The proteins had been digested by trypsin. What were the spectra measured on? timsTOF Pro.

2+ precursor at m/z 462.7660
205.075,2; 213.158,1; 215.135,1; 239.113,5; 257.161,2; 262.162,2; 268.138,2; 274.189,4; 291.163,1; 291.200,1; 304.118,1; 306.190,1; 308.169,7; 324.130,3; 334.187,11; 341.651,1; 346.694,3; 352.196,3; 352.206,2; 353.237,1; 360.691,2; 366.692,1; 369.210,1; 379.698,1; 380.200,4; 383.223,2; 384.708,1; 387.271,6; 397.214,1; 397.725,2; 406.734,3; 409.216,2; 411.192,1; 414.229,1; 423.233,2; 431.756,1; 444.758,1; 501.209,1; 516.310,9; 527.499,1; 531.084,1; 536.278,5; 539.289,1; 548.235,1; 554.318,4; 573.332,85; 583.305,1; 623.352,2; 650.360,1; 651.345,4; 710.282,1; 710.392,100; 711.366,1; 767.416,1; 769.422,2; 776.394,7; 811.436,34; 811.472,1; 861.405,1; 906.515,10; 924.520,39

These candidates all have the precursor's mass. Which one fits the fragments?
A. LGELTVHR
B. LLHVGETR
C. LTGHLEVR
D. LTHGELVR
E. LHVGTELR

Candidate D, LTHGELVR. Series b and y, matched ions: 1 for A, 1 for B, 6 for C, 9 for D and 1 for E.

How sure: 0.99
Interpreted peaks: 213.158 internal-LV | 215.135 b2 | 239.113 internal-TH | 257.161 y2-NH3 | 274.189 y2 | 324.130 internal-HGE | 334.187 b3-H2O | 346.694 y6-H2O^2+ | 352.196 b3 | 387.271 y3 | 397.214 y7-H2O^2+ | 409.216 b4 | 516.310 y4 | 573.332 y5 | 623.352 a6 | 651.345 b6 | 710.392 y6 | 811.436 y7 | 924.520 p